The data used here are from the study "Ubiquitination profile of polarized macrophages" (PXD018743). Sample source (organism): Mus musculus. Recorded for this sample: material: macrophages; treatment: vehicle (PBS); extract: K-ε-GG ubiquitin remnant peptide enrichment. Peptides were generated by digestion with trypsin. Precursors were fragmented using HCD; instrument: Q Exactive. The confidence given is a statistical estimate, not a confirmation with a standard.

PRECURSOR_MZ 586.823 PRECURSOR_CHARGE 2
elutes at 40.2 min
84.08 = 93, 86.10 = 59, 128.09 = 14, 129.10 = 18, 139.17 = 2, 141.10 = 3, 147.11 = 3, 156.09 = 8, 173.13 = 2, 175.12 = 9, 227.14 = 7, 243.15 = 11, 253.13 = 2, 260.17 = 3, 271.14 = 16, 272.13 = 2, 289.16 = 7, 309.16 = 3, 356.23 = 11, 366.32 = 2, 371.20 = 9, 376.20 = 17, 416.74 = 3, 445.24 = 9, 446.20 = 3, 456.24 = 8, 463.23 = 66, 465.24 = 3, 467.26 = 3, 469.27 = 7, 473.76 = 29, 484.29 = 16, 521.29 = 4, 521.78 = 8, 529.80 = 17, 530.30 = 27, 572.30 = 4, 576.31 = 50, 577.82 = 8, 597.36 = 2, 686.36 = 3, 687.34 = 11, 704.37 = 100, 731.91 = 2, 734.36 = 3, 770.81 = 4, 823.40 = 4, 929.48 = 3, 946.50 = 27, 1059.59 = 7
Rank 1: (+42.01)-ALK(+114.04)QISSNR, 99%
Chemical formula: C48H85N17O17 | Monoisotopic mass: 1171.6309 Da | Explained intensity: 67% | Source protein: S-formylglutathione hydrolase (Esd, Q9R0P3) | Taxon: Mus musculus | Measured neutral mass: 1171.631 Da | Residues the ladder does not order: none
Peaks accounted for: 704.37 y6, 463.23 y4, 86.10 imm L/I, 576.31 y5, 473.76 y7^2+, 530.30 y8^2+, 946.50 y7, 376.20 y3, 484.29 internal LK(+114.04)Q, 356.23 internal LK(+114.04), 687.34 y6-NH3, 371.20 internal K(+114.04)Q, 175.12 y1, 521.78 y8-NH3^2+, 577.82 precursor-H2O^2+, 469.27 b3, 289.16 y2, 227.14 b2, 1059.59 y8, 446.20 y4-NH3, 686.36 y6-H2O, 465.24 y7-NH3^2+, 929.48 y7-NH3, 272.13 y2-NH3